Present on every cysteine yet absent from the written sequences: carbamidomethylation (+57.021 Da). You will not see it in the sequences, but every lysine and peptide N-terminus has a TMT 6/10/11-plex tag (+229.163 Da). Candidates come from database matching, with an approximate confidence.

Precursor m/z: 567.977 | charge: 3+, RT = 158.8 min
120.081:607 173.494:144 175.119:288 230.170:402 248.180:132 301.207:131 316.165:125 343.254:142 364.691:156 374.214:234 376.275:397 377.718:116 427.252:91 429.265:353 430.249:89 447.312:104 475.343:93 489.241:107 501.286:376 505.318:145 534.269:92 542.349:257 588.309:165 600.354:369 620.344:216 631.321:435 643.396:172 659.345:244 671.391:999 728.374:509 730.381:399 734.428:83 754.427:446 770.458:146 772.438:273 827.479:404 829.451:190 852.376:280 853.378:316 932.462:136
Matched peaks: {"y1+ +R": 175.119, "y4+ +VME": 534.269, "y5+ +P": 631.321, "y5++": 316.165, "y6+ +P": 728.374, "y6++": 364.691, "y8+ +GF": 932.462, "b1+ +A": 301.207, "b2+ +Q": 429.265, "b3+ +L": 542.349, "b4+ +E": 671.391, "b5+ +V": 770.458, "b6+ +G": 827.479, "a4+": 643.396, "F immonium": 120.081, "intact tag": 230.170}
Rank 1: AQLEVGFPPVMER
Reliability: 0.99
Modified residues: only the fixed ones
Monoisotopic mass: 1700.9123 Da
Matched intensity: 50%
Cleavages seen: 10 of 12
Observed mass: 1700.909 Da

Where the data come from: The sample material stems from Sus scrofa domesticus. Digested with trypsin. How were the spectra acquired? On Orbitrap Fusion, using HCD.